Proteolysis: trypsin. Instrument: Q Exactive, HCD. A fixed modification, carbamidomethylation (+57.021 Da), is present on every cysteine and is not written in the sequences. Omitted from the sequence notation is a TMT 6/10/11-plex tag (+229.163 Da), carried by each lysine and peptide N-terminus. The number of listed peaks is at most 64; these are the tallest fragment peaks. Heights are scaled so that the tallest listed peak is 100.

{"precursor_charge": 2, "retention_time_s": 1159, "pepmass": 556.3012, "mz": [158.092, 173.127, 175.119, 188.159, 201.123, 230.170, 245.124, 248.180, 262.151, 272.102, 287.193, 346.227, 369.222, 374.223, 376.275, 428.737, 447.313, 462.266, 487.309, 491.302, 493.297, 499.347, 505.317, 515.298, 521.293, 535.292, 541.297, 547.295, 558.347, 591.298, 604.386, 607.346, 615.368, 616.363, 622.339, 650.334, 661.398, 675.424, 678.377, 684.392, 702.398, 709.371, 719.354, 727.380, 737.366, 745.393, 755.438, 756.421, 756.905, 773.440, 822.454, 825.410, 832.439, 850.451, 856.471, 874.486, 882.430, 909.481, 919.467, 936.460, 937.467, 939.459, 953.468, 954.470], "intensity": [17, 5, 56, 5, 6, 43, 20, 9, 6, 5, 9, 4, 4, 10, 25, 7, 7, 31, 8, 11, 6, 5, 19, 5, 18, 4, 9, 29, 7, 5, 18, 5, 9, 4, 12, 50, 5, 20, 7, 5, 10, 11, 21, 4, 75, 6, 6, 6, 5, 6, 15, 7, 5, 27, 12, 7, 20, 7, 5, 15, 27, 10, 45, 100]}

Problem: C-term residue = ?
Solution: That is arginine (R).

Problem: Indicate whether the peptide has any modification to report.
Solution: None to report.

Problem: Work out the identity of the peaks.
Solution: 158.092 [y1-NH3]; 173.127 [int SL-CO]; 175.119 [y1]; 201.123 [int SL]; 230.170 [intact tag]; 245.124 [y2-NH3]; 262.151 [y2]; 287.193 [b1]; 346.227 [a2]; 374.223 [b2]; 462.266 [y4]; 493.297 [a3]; 521.293 [b3]; 547.295 [prec-H2O(2+)]; 622.339 [a4]; 650.334 [b4]; 709.371 [a5]; 719.354 [b5-H2O]; 737.366 [b5]; 822.454 [a6]; 825.410 [y7]; 832.439 [b6-H2O]; 850.451 [b6]; 919.467 [b7-H2O]

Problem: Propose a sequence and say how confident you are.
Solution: GSFESLSR
P(correct): 99%